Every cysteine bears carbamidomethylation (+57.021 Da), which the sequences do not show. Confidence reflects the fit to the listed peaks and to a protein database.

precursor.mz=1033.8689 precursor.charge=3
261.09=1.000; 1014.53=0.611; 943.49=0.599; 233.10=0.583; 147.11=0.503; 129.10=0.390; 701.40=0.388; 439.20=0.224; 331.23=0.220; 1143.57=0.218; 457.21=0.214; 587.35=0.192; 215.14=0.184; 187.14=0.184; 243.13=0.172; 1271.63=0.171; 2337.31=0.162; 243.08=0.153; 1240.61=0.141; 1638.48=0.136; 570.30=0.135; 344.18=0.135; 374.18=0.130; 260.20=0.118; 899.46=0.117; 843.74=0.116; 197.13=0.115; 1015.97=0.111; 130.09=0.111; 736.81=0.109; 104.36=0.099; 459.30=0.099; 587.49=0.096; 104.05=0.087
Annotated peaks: y1 +K = 147.11, y2 +L = 260.20, y3 +A = 331.23, y4 +Q = 459.30, y5 +Q = 587.35, y6 +N = 701.40, y8 +NQ = 943.49, y9 +A = 1014.53, y10 +E = 1143.57, y11 +Q = 1271.63, b2 +EM = 261.09, b3 +I = 374.18, y1-18 = 129.10, y1-17 = 130.09, b2-18 = 243.08, b4-18 = 457.21, b5-18 = 570.30, b8-18 = 899.46, a2 = 233.10, internal IT-28 = 187.14, internal IT-18 = 197.13, internal IT = 215.14, internal LE = 243.13, Imm-M = 104.05
Top hit: EMITLETVLEKLEGELQEANQNQQALK (confidence 90%)
Modifications: none
Bonds covered: 12 of 26
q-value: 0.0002
Species: Homo sapiens
Precursor neutral mass: 3098.585 Da
Order not fixed by the main ion series: E1-M2, T4-L16, N20-Q21

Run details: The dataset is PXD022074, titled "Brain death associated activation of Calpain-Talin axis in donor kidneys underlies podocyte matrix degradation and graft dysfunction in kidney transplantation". Origin (species): Homo sapiens. Sample conditions: run type: fraction series; material: kidney cortex biopsy, pooled; fraction: gel slice 08. Proteins were cut into peptides with trypsin. Instrument used: Q Exactive HF.